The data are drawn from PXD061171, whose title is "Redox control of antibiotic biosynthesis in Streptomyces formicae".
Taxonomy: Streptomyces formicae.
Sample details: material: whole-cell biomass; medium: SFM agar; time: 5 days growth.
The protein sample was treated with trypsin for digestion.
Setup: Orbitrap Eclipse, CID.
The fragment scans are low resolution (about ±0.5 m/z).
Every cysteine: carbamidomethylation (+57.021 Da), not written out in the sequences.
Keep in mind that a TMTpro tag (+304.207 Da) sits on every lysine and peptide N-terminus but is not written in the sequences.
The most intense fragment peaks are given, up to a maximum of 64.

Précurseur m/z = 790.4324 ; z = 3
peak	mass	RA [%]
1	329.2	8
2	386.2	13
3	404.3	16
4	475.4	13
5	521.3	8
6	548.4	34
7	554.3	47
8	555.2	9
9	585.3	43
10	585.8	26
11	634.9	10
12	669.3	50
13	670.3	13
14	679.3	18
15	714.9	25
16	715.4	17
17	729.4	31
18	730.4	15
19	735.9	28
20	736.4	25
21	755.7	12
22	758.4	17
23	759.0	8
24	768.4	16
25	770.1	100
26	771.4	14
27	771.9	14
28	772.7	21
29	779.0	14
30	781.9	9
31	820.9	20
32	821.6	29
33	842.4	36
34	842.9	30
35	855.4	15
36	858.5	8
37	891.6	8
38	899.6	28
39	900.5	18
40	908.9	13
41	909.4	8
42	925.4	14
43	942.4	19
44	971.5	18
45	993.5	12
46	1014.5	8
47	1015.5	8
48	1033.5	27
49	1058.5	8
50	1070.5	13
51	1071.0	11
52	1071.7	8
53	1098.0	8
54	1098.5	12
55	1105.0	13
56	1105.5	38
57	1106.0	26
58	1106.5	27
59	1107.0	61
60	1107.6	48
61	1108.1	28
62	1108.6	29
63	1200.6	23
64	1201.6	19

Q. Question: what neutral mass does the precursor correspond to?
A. A neutral mass of 2368.275 Da follows from (m/z − 1.00728) × 3.

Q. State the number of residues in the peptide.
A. Length: 16 residues.

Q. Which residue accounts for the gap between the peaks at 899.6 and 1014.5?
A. The residue mass of aspartate (D) is 115.0, which matches the gap of 114.9.

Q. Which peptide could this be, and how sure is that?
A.
1. TDKTDVSDAVPQTVER - 99%

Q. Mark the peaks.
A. y6 (729.4), y8 +AV (899.6), y9 +D (1014.5), y11 +VS (1200.6), b2 +TD (521.3), b5^2+ +KTD (585.3), b6^2+ +V (634.9), b8^2+ +SD (735.9), b9^2+ +A (771.4), b10^2+ +V (820.9), b14^2+ (1033.5), b15^2+ +E (1098.0), y3-17 (386.2), y6 M+1 (730.4), y8 M+1 (900.5), y11 M+1 (1201.6)

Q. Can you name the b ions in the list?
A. b2, b5, b6, b8, b9, b10, b14 and b15.

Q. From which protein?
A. Inositol transport system ATP-binding protein (KY5_6628, A0A291QJG4), residues 2 to 17.

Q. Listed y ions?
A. y6, y8, y9 and y11.